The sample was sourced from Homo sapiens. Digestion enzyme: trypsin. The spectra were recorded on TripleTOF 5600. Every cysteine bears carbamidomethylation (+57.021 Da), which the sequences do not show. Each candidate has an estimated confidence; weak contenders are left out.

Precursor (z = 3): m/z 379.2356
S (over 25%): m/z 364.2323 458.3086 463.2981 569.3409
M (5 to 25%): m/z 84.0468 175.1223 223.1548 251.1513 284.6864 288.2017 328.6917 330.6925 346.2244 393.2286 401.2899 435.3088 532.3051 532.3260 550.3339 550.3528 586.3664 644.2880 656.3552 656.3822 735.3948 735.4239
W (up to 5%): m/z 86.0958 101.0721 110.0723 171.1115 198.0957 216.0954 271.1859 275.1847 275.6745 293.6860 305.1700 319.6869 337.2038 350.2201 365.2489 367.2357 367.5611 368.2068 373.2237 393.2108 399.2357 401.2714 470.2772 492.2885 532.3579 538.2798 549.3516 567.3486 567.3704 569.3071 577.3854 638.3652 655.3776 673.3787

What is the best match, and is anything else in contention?
#1 HILVSQGLIR	high, 99%

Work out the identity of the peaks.
86.0958 L/I immonium, 101.0721 Q immonium, 110.0723 H immonium, 171.1115 internal GL, 175.1223 y1, 223.1548 a2, 251.1513 b2, 275.6745 b5^2, 288.2017 y2, 293.6860 y5^2, 328.6917 y6-17^2, 330.6925 b6-18^2, 337.2038 y6^2, 346.2244 b3-18, 364.2323 b3, 368.2068 b7^2, 401.2899 y3, 435.3088 a4, 458.3086 y4, 463.2981 b4, 532.3260 b5-18, 550.3339 b5, 569.3409 y5-17, 586.3664 y5, 655.3776 y6-18, 656.3822 y6-17, 735.4239 b7

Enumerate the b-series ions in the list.
b2, b3, b4, b5 and b7.